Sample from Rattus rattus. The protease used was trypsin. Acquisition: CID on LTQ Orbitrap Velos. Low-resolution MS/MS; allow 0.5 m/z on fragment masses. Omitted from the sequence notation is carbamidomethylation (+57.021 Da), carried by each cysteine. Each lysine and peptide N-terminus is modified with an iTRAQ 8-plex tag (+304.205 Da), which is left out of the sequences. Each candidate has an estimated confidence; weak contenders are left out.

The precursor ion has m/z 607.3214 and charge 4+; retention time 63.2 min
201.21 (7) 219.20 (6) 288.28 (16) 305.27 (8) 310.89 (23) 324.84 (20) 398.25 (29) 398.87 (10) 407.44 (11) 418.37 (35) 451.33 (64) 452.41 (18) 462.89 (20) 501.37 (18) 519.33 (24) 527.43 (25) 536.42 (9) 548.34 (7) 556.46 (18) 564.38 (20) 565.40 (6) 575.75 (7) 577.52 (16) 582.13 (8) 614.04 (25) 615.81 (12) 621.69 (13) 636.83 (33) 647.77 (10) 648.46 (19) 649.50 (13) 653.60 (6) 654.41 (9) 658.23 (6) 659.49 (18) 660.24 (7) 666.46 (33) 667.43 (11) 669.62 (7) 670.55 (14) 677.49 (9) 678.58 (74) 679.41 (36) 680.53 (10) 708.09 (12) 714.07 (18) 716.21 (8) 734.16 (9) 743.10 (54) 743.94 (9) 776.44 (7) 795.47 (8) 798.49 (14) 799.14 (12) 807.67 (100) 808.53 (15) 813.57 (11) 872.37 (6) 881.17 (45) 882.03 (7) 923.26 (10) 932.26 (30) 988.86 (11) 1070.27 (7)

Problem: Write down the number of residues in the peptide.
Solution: Residue count: 14.

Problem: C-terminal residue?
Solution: Arginine, i.e. R.

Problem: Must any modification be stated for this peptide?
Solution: Yes. Modification list: oxidation on M4.

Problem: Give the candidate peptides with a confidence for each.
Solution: LTFM(ox)EEEDKDLYIR
Chance of being right: 99%

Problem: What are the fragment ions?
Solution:
- y10 2+, 807.67
- y8 2+, 678.58
- y3, 451.33
- y9 2+, 743.10
- y11 2+, 881.17
- y5, 679.41
- b1, 418.37
- y12 3+, 636.83
- b3, 666.46
- b10 2+, 932.26
- y7 2+, 614.04
- b2, 519.33
- y4, 564.38
- b3-H2O, 648.46
- y6 2+, 556.46
- y3 13C, 452.41
- b2-H2O, 501.37
- y2, 288.28
- y10-H2O 2+, 798.49
- b4, 813.57
- b3 13C, 667.43
- b11 2+, 988.86
- y5 13C, 680.53
- b4-H2O, 795.47
- y8-H2O 2+, 669.62
- b12 2+, 1070.27
- y4 13C, 565.40
- b8 2+, 658.23

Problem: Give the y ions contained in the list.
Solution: y2, y3, y4, y5, y6, y7, y8, y9, y10, y11 and y12.

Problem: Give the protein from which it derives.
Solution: Dipeptidyl peptidase 3 (Dpp3, O55096, Rattus norvegicus), residues 424 to 437 (other genes whose proteins hold it: 1).

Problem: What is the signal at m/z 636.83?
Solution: m/z 636.83 is identified as y12 3+, representing the last 12 residues (FMEEEDKDLYIR), charge 3+.

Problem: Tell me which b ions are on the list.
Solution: b1, b2, b3, b4, b8, b10, b11 and b12.